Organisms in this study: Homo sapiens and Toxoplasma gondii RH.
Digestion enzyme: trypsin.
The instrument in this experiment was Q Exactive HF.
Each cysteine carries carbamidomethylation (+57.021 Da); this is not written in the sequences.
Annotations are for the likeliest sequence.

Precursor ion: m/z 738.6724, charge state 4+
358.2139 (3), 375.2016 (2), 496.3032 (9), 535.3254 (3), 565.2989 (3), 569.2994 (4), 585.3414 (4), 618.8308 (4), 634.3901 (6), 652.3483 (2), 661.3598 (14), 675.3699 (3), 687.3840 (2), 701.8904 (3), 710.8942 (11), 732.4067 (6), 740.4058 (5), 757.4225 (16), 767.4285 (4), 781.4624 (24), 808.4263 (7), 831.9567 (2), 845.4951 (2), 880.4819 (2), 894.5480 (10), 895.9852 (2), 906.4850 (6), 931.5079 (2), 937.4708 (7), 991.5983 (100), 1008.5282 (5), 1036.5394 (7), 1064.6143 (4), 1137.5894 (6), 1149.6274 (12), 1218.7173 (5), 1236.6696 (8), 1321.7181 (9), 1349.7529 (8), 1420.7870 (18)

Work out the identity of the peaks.
535.3254  y4
634.3901  y5
781.4624  y6
894.5480  y7
991.5983  y8
496.3032  y8²⁺
1218.7173  y11
757.4225  b7
1064.6143  b10
1321.7181  b12
661.3598  b12²⁺
1420.7870  b13
710.8942  b13²⁺
767.4285  b14²⁺
831.9567  b15²⁺
895.9852  b17²⁺
931.5079  b18²⁺
652.3483  b12-H2O²⁺
701.8904  b13-H2O²⁺
358.2139  int PLF
375.2016  int FVQ
565.2989  int PPIQE
585.3414  int PLFVQ
732.4067  int PLFVQF

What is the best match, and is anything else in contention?
ALSIESRPPIQEVIEAGAVPLFVQFLK (99%)